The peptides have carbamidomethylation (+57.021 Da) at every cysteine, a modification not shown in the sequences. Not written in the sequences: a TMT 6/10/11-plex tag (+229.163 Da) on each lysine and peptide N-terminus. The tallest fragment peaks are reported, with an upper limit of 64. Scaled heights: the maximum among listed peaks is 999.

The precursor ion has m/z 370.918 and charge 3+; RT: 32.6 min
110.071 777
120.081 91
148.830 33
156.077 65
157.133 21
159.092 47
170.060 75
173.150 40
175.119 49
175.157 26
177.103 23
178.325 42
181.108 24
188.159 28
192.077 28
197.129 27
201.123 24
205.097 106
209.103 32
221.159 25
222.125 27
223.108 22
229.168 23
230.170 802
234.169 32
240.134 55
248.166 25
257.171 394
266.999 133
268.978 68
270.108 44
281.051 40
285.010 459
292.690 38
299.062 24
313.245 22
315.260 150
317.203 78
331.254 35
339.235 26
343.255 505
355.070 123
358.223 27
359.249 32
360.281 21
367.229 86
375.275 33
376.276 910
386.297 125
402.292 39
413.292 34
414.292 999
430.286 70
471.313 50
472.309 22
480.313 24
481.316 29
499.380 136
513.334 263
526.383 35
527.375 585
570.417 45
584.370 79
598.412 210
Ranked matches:
1. LALPRRR (prob. 85%)
Mods: only the fixed ones
Bonds covered: 4 of 6
Neutral mass: 1109.732 Da
Stretches of unproven order: P4-R6
What each peak is: y1 (175.12) | cleaved tag (230.17) | y4 2+ (292.69) | a1 (315.26) | b1 (343.26) | a2 (386.30) | b2 (414.29) | a3 (499.38) | b3 (527.38) | y4 (584.37)

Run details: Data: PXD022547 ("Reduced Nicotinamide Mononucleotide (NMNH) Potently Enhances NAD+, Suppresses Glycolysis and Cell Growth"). This sample is of Homo sapiens origin. Sample conditions: material: cultured cells. Enzyme: trypsin. The peptide ions were fragmented by HCD; the mass spectrometer was Orbitrap Fusion Lumos.